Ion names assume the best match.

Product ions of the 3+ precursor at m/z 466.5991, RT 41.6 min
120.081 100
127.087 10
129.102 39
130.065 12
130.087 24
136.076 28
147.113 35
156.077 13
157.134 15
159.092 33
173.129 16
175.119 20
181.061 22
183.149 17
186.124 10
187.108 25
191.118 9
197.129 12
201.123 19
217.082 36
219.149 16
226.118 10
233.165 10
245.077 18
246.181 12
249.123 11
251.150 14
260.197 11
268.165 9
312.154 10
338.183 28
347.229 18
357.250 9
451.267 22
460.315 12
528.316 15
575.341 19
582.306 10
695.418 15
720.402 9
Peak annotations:
ion	m/z
y1 +K	147.113
y2 +V	246.181
y3 +T	347.229
y4 +I	460.315
y5 +D	575.341
b2 +TV	201.123
b3 +H	338.183
b4 +L	451.267
b5 +M	582.306
y1-H2O	129.102
y1-NH3	130.087
a2	173.129
Proposed sequence: TVHLMQLDITVK, probability 99%
PTMs: none; Formula: C62H108N16O18S; Calculated monoisotopic mass: 1396.7748 Da; Cleavages seen: 9 of 11; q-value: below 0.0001; Source protein: NADH dehydrogenase [ubiquinone] 1 alpha subcomplex subunit 6 (Ndufa6, Q9CQZ5); Protein's organism: Mus musculus; Peptide ends: one end was not made by the enzyme; Residues the ladder does not order: T1-V2, Q6-L7

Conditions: Material from Mus musculus was analysed. Digestion of the proteins employed trypsin. Acquisition details: instrument Q Exactive HF, fragmentation HCD.